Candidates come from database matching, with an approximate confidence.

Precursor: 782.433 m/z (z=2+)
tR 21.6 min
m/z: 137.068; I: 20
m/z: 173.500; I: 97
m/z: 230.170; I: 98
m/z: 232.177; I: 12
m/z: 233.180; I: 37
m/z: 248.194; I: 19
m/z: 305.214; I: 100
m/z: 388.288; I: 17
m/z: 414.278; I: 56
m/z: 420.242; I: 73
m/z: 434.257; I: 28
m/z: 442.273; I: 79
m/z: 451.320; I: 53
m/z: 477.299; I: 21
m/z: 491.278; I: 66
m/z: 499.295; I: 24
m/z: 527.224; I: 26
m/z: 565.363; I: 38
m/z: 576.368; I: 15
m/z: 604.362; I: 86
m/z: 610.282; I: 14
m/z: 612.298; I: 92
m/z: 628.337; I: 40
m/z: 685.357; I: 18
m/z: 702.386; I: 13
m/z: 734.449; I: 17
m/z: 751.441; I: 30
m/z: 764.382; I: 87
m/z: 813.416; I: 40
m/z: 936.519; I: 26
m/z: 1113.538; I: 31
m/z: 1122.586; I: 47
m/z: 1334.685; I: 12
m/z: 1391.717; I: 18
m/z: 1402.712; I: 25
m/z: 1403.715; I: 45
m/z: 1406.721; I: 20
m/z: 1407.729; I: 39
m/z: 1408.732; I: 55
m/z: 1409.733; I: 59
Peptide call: [TMTpro]-HGEGQWNK[TMTpro] (99%)
Molecular formula: C57[13C]14H108N16[15N]4O19; Monoisotopic mass: 1562.8451 Da; Intensity explained: 34%; Bond coverage: 7 of 7; From protein: Phosphoglycerate mutase (Bpgm, Q7TP58); Organism: Rattus norvegicus; Observed mass: 1562.851 Da; Residues the ladder does not order: none
Matched peaks:
m/z: 137.068; I: 20; ann: unknown
m/z: 173.500; I: 97; ann: unknown
m/z: 230.170; I: 98; ann: unknown
m/z: 232.177; I: 12; ann: unknown
m/z: 233.180; I: 37; ann: unknown
m/z: 248.194; I: 19; ann: unknown
m/z: 305.214; I: 100; ann: intact tag
m/z: 388.288; I: 17; ann: unknown
m/z: 414.278; I: 56; ann: a1
m/z: 420.242; I: 73; ann: unknown
m/z: 434.257; I: 28; ann: unknown
m/z: 442.273; I: 79; ann: b1
m/z: 451.320; I: 53; ann: y1
m/z: 477.299; I: 21; ann: unknown
m/z: 491.278; I: 66; ann: unknown
m/z: 499.295; I: 24; ann: b2
m/z: 527.224; I: 26; ann: unknown
m/z: 565.363; I: 38; ann: y2
m/z: 576.368; I: 15; ann: unknown
m/z: 604.362; I: 86; ann: unknown
m/z: 610.282; I: 14; ann: unknown
m/z: 612.298; I: 92; ann: unknown
m/z: 628.337; I: 40; ann: b3
m/z: 685.357; I: 18; ann: b4
m/z: 702.386; I: 13; ann: unknown
m/z: 734.449; I: 17; ann: unknown
m/z: 751.441; I: 30; ann: y3
m/z: 764.382; I: 87; ann: unknown
m/z: 813.416; I: 40; ann: b5
m/z: 936.519; I: 26; ann: y5
m/z: 1113.538; I: 31; ann: b7
m/z: 1122.586; I: 47; ann: y7
m/z: 1334.685; I: 12; ann: unknown
m/z: 1391.717; I: 18; ann: unknown
m/z: 1402.712; I: 25; ann: unknown
m/z: 1403.715; I: 45; ann: unknown
m/z: 1406.721; I: 20; ann: unknown
m/z: 1407.729; I: 39; ann: unknown
m/z: 1408.732; I: 55; ann: unknown
m/z: 1409.733; I: 59; ann: unknown

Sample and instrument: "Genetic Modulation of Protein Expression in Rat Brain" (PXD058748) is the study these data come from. The sample comes from Rattus norvegicus. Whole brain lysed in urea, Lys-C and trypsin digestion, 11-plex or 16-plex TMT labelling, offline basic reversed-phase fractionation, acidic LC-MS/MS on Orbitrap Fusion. enzyme=trypsin. Which instrument and fragmentation? Orbitrap Fusion and HCD.